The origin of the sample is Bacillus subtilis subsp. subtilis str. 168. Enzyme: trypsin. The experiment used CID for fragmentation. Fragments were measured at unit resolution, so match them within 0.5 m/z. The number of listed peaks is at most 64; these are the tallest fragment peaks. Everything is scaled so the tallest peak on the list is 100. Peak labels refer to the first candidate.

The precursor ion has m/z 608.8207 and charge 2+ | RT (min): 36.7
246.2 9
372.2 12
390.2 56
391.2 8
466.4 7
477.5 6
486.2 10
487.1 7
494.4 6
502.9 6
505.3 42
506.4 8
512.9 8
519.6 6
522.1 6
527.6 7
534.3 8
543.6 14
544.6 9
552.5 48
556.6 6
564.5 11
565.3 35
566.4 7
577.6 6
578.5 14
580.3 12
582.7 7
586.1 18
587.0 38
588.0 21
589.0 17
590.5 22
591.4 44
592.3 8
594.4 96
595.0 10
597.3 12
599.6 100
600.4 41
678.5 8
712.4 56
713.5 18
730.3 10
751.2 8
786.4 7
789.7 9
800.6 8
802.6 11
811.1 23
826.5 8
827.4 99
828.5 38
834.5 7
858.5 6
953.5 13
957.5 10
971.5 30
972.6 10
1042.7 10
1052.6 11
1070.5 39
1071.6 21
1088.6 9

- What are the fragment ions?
  y2 = 246.2, y4 = 390.2, y5 = 505.3, y7 = 751.2, y10^2+ = 552.5, b4 = 466.4, b5 = 597.3, b6 = 712.4, b7 = 827.4, b9 = 971.5, b10 = 1070.5, y4-H2O = 372.2, b5-NH3 = 580.3, b9-H2O = 953.5, p-H2O^2+ = 599.6, y4 13C = 391.2, y5 13C = 506.4, b6 13C = 713.5, b7 13C = 828.5, b9 13C = 972.6, b10 13C = 1071.6

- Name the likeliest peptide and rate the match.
  #1 IPVRMDDGSVK | confident, 99%